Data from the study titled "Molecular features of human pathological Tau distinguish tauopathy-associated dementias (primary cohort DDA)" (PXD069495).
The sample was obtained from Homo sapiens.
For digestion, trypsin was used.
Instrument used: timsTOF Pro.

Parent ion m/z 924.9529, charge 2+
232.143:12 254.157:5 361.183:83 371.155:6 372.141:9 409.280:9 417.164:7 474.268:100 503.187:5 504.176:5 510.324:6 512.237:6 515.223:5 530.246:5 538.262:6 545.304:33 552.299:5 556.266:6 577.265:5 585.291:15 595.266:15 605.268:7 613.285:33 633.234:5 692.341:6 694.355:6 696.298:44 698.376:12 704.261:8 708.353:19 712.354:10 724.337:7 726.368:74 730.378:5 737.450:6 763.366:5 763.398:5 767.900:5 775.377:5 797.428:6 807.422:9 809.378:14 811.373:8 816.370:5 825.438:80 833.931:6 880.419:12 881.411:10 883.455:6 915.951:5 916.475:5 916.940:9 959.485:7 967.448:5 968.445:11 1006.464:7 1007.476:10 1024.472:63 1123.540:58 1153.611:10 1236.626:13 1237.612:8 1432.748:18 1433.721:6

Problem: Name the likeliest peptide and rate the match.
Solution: GEETPVIVGSALC(triox)ALEGR (probable)

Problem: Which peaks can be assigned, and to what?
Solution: y2 = 232.143, y3 = 361.183, y4 = 474.268, y5 = 545.304, y6 = 696.298, y7 = 809.378, y8 = 880.419, y9 = 967.448, y10 = 1024.472, y11 = 1123.540, y12 = 1236.626, y14 = 1432.748, b4 = 417.164, b6 = 613.285, b7 = 726.368, b8 = 825.438, b12 = 1153.611, y10-H2O = 1006.464, b6-H2O = 595.266, b7-H2O = 708.353, b8-H2O = 807.422, a6 = 585.291, a7 = 698.376, precursor-H2O++ = 915.951, internal-PVIV = 409.280

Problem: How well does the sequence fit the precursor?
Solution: Using the theoretical m/z of 924.9540, one obtains an error of -1.2 ppm.

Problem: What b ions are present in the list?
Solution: b4, b6, b7, b8 and b12.

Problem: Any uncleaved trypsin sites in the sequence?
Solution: There are none.

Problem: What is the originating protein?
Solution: Elongation factor Tu, mitochondrial (TUFM, P49411), residues 213 to 230.